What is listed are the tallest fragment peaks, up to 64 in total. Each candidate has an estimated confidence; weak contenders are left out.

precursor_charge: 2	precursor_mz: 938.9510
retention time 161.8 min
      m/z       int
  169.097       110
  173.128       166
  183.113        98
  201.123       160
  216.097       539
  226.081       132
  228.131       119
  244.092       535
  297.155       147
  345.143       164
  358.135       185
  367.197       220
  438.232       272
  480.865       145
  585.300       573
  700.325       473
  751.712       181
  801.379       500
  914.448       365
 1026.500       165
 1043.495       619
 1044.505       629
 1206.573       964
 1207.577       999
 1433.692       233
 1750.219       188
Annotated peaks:
y3 +GYK 367.20
y4 +A 438.23
y5 +F 585.30
y6 +D 700.33
y7 +T 801.38
y8 +L 914.45
y9 +E 1043.50
y10 +Y 1206.57
y12 +NL 1433.69
b2 +VT 201.12
b2-H2O 183.11
b3-H2O 297.16
a2 173.13
TN internal 216.10
NE-H2O internal 226.08
NE internal 244.09
NEN internal 358.14
y9 13C 1044.51
y10 13C 1207.58
Sequences that fit: {"VTNENLYELTDFAGYK": 0.99}
Modified residues: none
Calculated monoisotopic mass: 1875.8891 Da
Precursor error: -0.9 ppm
Bonds covered: 10 of 15
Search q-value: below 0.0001
From protein: Enoyl-[acyl-carrier-protein] reductase [NADH] (fabV, Q9HZP8)
Protein positions: 351-366
Observed mass: 1875.887 Da
Order not fixed by the main ion series: V1-T2, N3-E4, N5-L6, G14-K16

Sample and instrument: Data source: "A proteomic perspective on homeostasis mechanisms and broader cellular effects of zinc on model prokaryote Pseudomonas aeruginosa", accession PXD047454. Organism(s): Pseudomonas aeruginosa PAO1. Conditions of this sample: material: cells; medium: M9 minimal medium; time: 16 h (mid-log phase). Protease for the digest: trypsin. For these measurements the instrument was Q Exactive.